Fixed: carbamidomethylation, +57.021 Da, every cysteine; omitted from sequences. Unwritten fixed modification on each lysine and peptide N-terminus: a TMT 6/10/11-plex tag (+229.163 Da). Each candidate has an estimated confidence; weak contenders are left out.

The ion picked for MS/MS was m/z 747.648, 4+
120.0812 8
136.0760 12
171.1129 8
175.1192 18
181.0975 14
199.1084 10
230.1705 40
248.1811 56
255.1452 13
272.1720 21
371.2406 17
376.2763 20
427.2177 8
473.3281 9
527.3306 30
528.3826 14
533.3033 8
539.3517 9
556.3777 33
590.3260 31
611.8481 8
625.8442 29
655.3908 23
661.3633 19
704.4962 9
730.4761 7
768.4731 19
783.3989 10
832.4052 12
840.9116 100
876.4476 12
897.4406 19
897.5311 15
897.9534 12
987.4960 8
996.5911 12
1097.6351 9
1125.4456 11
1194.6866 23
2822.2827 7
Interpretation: RAVPPNNSNAAEDDLPTVELQGVVPR (prob. 99%)
Monoisotopic mass: 2986.5675 Da
Matched intensity: 72%
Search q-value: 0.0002
Organism: Homo sapiens
Neutral mass: 2986.563 Da
Order taken from the database: R1-V3, P4-S8, E12-D13, V18-E19, G22-V23
Marked peaks:
* 175.1192 = y1
* 272.1720 = y2
* 371.2406 = y3
* 527.3306 = y5
* 655.3908 = y6
* 768.4731 = y7
* 996.5911 = y9
* 1097.6351 = y10
* 1194.6866 = y11
* 556.3777 = b3
* 533.3033 = b8(2+)
* 590.3260 = b9(2+)
* 625.8442 = b10(2+)
* 661.3633 = b11(2+)
* 783.3989 = b13(2+)
* 840.9116 = b14(2+)
* 255.1452 = y2-NH3
* 539.3517 = b3-NH3
* 832.4052 = b14-NH3(2+)
* 987.4960 = b17-H2O(2+)
* 528.3826 = a3
* 171.1129 = internal AV
* 181.0975 = internal PT-H2O
* 199.1084 = internal PT
* 427.2177 = internal DLPT
* 230.1705 = tag ion

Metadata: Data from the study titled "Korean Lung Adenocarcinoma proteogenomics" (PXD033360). The sample was prepared from Homo sapiens. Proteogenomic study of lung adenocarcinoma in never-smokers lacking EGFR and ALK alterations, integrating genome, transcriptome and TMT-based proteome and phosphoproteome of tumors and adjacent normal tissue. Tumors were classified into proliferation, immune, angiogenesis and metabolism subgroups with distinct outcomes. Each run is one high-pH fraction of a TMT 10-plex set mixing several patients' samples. The sample: material: lung tissue; clinical group: never-smoker lung adenocarcinoma without EGFR or ALK alteration; extract: tryptic peptides, high-pH reversed-phase fraction, global proteome; fraction: 1. Digestion of the proteins employed trypsin. Instrument used: Q Exactive. Fragmentation used: HCD.